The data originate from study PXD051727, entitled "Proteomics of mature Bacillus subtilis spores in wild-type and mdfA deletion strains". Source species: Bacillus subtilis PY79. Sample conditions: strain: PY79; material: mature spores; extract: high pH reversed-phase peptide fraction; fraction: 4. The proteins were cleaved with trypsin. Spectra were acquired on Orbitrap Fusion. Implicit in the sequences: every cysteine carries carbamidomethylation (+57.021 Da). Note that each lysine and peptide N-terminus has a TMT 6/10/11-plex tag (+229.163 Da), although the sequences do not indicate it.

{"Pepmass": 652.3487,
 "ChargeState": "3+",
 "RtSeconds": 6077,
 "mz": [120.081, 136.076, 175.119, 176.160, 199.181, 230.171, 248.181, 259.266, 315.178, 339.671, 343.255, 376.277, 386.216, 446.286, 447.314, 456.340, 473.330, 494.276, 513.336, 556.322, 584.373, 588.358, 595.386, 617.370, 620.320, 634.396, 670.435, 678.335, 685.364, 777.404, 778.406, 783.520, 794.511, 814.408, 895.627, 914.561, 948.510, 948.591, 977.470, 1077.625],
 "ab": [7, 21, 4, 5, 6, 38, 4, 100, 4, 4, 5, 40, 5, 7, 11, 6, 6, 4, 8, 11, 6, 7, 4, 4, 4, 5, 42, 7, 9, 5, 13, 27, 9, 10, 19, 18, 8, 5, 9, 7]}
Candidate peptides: {"LIVDLMYEEGLAGM(ox)R": "highly likely, 90%"}
Modified residues: oxidation on M14
Molecular formula: C83[13C]4H144N19[15N]O26S2
Mass error: +7.0 ppm
Backbone bonds with an ion: 8 of 14
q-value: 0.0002
Protein's organism: Bacillus subtilis
Peak assignments:
- y1, 175.119
- y6, 620.320
- b1, 343.255
- b2, 456.340
- b4, 670.435
- b5, 783.520
- b6, 914.561
- b7, 1077.625
- y3-CH4SO, 315.178
- y4-CH4SO, 386.216
- y6-CH4SO, 556.322
- y7-CH4SO, 685.364
- y8-CH4SO, 814.408
- y9-CH4SO, 977.470
- imm Y, 136.076
- intact tag, 230.171